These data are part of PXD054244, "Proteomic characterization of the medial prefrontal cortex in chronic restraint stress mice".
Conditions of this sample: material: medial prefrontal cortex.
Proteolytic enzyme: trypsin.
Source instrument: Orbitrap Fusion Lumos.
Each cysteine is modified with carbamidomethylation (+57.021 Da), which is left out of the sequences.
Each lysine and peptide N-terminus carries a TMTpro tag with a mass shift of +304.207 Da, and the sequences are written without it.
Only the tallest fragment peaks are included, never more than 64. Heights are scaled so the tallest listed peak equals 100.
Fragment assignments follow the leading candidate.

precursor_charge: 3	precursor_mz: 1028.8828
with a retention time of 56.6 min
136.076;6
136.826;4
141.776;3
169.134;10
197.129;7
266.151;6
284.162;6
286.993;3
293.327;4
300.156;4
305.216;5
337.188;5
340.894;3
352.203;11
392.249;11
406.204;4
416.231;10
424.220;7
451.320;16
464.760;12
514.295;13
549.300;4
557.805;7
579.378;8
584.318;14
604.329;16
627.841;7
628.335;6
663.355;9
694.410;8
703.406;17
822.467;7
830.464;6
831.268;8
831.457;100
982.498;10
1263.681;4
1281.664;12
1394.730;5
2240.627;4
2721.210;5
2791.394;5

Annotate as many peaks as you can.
[(451.320, "y1"), (579.378, "y2"), (694.410, "y3"), (822.467, "y4"), (982.498, "y5"), (1281.664, "y8"), (1394.730, "y9"), (392.249, "b1"), (604.329, "b3"), (703.406, "b4"), (831.457, "b5"), (169.134, "int(PV-CO)"), (197.129, "int(PV)"), (266.151, "int(PVS-H2O)"), (284.162, "int(PVS)"), (300.156, "int(LGE)"), (136.076, "Imm-Y"), (305.216, "whole tag")]

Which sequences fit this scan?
{"SPDVQPVSASAAYILGEICQDQK": "99%"}

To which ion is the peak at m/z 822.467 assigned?
Identity of m/z 822.467: y4 - the last 4 residues (QDQK), charge 1+.